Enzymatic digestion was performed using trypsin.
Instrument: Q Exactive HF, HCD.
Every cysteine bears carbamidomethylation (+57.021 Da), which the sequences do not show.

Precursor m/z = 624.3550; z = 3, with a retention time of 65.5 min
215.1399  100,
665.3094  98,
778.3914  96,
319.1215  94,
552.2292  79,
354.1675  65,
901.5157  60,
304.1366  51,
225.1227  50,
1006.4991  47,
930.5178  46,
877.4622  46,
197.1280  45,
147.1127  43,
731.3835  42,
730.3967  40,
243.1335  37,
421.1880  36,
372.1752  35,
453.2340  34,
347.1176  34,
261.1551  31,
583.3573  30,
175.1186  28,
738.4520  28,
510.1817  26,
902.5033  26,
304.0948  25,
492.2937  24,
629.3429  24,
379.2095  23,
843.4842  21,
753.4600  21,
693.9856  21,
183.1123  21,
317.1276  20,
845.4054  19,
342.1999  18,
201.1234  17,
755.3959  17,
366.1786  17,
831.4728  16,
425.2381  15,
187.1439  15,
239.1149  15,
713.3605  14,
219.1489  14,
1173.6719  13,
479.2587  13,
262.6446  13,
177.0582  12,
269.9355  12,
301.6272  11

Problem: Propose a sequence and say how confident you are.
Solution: RLIAELGSTSITHLGFR (0.99)

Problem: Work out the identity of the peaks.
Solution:
y1 175.1186
y3 379.2095
y4 492.2937
y6 730.3967
y7 843.4842
y8 930.5178
b5 583.3573
b7 753.4600
b4-17^2 219.1489
Another precursor seems to contribute: ELEVLLMCNK, 2+, precursor 624.82. Ions: y1 147.1127, b2 243.1335, y2 261.1551, b3 372.1752, y3 421.1880, y4 552.2292, y5 665.3094, y6 778.3914, y7 877.4622